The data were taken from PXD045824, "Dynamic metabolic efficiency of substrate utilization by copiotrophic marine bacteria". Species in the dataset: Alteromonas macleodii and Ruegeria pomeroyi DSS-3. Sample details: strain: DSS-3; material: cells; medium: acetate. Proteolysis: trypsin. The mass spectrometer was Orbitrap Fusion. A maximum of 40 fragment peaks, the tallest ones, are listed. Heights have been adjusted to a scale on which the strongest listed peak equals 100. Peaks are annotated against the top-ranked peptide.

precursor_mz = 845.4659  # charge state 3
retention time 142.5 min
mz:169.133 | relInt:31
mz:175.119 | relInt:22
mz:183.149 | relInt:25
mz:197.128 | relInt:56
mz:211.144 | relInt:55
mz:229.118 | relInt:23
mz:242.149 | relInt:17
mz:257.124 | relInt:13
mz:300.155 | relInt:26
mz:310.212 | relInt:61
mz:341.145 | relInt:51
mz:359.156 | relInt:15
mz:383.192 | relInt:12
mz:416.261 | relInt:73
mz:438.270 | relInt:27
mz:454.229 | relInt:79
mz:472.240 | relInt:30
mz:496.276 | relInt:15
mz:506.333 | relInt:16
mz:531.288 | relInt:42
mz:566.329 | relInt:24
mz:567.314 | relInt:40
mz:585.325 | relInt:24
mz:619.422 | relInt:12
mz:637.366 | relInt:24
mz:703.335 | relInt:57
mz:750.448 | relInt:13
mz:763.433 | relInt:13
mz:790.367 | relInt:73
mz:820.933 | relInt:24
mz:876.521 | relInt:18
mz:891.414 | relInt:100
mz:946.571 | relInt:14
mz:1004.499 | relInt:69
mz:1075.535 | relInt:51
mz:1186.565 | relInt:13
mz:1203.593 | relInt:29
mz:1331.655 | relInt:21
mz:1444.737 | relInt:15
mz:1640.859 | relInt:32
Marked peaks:
| m/z | ion |
|---|---|
| 175.119 | y1 |
| 416.261 | y4 |
| 531.288 | y5 |
| 703.335 | y7 |
| 790.367 | y8 |
| 891.414 | y9 |
| 1004.499 | y10 |
| 1075.535 | y11 |
| 1203.593 | y12 |
| 1331.655 | y13 |
| 1444.737 | y14 |
| 1640.859 | y16 |
| 820.933 | y16++ |
| 229.118 | b2 |
| 300.155 | b3 |
| 472.240 | b5 |
| 585.325 | b6 |
| 1186.565 | y12-NH3 |
| 454.229 | b5-H2O |
| 567.314 | b6-H2O |
| 876.521 | b9-H2O |
| 169.133 | internal VP-CO |
| 183.149 | internal LP-CO |
| 197.128 | internal VP |
| 211.144 | internal LP |
| 242.149 | internal IQ |
| 257.124 | internal QQ |
| 310.212 | internal PLV |
| 359.156 | internal DAAT |
| 438.270 | internal PVIQ |
| 506.333 | internal PLVPV |
| 566.329 | internal PVIQQ |
| 637.366 | internal PVIQQA |
Assignment: IDAATLPLVPVIQQALTSGDDGALR
Confidence in the match: 99%
Not ruled out: nothing close
Modifications: none
Formula: C111H188N30O37
Error: +0.3 ppm
Intensity explained: 90%
Bond coverage: 16 of 24
Protein: Phosphatidate cytidylyltransferase (SPO1674, Q5LSU2)
Location: 78-102